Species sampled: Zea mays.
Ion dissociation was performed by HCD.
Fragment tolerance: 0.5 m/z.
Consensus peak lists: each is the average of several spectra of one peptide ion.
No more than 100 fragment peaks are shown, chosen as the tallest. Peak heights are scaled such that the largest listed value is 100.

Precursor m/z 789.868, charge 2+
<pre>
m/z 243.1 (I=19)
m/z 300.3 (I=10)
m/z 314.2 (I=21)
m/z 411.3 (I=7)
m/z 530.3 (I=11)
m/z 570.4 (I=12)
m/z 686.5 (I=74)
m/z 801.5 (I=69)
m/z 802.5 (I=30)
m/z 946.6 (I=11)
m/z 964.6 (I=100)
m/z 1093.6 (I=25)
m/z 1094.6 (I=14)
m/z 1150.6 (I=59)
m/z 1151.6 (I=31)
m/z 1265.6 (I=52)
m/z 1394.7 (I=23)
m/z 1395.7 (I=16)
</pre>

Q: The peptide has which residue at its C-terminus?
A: Arginine, i.e. R.

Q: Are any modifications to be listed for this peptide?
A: No, there is none to report.

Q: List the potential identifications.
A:
  ALEDGEYDSLVDPR (confidence 99%)

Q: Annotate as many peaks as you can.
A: b3 = 314.2 | b4-H2O = 411.3 | y6 = 686.5 | y7 = 801.5 | y7 M+1 = 802.5 | y8-H2O = 946.6 | y8 = 964.6 | y9 or b10 = 1093.6 | y10 = 1150.6 | y10 M+1 = 1151.6 | y11 = 1265.6 | y12 = 1394.7 | y12 M+1 = 1395.7

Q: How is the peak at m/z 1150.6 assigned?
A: m/z 1150.6 = y10; the last 10 residues (GEYDSLVDPR), charge 1+.

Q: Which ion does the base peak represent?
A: The peak at m/z 964.6 is assigned to y8, which represents the last 8 residues (YDSLVDPR), charge 1+.

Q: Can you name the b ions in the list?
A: b3.

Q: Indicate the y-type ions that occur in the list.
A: y6, y7, y8, y10, y11 and y12.